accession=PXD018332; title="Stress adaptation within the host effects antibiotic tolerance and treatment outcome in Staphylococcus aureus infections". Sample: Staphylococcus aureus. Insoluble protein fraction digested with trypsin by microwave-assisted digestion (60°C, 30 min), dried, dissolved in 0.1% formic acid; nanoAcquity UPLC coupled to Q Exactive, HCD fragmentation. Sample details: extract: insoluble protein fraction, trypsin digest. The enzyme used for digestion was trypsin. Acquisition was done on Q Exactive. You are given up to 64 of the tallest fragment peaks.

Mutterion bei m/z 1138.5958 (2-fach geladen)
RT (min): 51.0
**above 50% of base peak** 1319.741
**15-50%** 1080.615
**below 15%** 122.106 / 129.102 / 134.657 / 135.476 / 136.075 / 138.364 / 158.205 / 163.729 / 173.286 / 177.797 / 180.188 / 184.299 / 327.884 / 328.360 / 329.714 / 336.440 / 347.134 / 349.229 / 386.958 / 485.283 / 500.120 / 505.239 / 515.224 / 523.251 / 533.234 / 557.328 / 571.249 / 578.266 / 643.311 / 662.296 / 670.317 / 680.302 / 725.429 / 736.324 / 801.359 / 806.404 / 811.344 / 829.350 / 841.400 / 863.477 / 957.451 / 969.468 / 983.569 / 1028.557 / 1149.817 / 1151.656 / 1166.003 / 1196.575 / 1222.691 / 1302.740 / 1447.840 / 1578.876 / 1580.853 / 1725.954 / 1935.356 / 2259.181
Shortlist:
1. YGSGSVFMKPAAPGTGVIAGGPVR: 0.90
PTMs: none
Molecular formula: C102H162N28O29S
Intensity explained: 71%
Protein: Small ribosomal subunit protein uS5 (rpsE, P66578)
Taxon: Staphylococcus aureus
Measured neutral mass: 2275.177 Da
Residues whose order the peaks leave open: Y1-G2, S3-V6, G14-A19, G20-R24
Identified fragments: 136.075 -> Imm-Y; 347.134 -> b4-H2O+; 485.283 -> y5+; 533.234 -> b6-H2O+; 680.302 -> b7-H2O+; 801.359 -> a8+; 811.344 -> b8-H2O+; 829.350 -> b8+; 863.477 -> y18++; 957.451 -> b9+; 983.569 -> y11+; 1028.557 -> y22++; 1080.615 -> y12+; 1151.656 -> y13+; 1196.575 -> b12+; 1222.691 -> y14+; 1319.741 -> y15+; 1447.840 -> y16+; 1578.876 -> y17+; 1725.954 -> y18+